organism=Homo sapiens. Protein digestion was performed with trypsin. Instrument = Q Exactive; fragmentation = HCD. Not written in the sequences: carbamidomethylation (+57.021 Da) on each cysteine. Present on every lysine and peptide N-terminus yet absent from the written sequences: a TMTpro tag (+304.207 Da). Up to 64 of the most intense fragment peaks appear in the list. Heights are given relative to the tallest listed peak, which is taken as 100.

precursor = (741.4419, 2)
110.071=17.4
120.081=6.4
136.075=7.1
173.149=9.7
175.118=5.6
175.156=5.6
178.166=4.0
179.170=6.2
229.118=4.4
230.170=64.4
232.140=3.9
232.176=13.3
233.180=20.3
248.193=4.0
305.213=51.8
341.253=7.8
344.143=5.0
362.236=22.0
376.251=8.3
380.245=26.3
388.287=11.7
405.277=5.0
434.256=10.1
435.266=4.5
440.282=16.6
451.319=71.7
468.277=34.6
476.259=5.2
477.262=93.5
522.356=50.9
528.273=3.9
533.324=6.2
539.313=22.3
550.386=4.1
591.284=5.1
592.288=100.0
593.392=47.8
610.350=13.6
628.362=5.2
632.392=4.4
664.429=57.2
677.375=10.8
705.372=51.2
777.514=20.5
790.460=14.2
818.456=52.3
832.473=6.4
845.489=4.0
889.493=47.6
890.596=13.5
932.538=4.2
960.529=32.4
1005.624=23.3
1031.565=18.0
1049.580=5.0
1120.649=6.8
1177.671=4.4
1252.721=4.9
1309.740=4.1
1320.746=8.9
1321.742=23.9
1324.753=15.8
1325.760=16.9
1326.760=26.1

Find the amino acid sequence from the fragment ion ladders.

In neutral form, the 2+ precursor at m/z 741.4419 has a mass of 1480.869 Da.

Stepping through the y ions from the C-terminus, beginning from water plus a proton (19.018):
y1 451.319: +432.301 = K(+304.21)
y2 522.356: +71.037 = A
y3 593.392: +71.036 = A
y4 664.429: +71.037 = A
y5 777.514: +113.085 = L/I
y6 890.596: +113.082 = L/I
y7 1005.624: +115.028 = D
y8 1120.649: +115.025 = maybe D
What is left from the last y ion to MH+: 361.23 = G with the terminal +304.21

Start at 1.007 (a proton) and follow the b series from the N-terminus:
b1 362.236: +361.229 = G with the terminal +304.21
b2 477.262: +115.026 = maybe D
b3 592.288: +115.026 = D
b4 705.372: +113.084 = L/I
b5 818.456: +113.084 = L/I
b6 889.493: +71.037 = A
b7 960.529: +71.036 = A
b8 1031.565: +71.036 = A
Beyond the last b ion, up to the whole peptide (MH+, less water): 432.30 = K(+304.21)

These singly charged ions give only part of the sequence: G[115.026]DLLAAAK. Mass does not tell L from I, so L stands for either.

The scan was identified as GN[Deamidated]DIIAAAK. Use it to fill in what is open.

N[Deamidated] weighs 115.027, for the gap of 115.026.
The whole peptide comes to 1480.875 Da, against 1480.869 measured.

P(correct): 99%
What each peak is: 592.288: b3, 477.262: b2, 451.319: y1, 664.429: y4, 818.456: b5, 305.213: intact tag, 705.372: b4, 522.356: y2, 593.392: y3, 889.493: b6, 960.529: b7, 1005.624: y7, 362.236: b1, 777.514: y5, 1031.565: b8, 790.460: a5, 890.596: y6, 677.375: a4, 1120.649: y8, 344.143: internal N[Deamidated]DI, 229.118: internal DI, 932.538: a7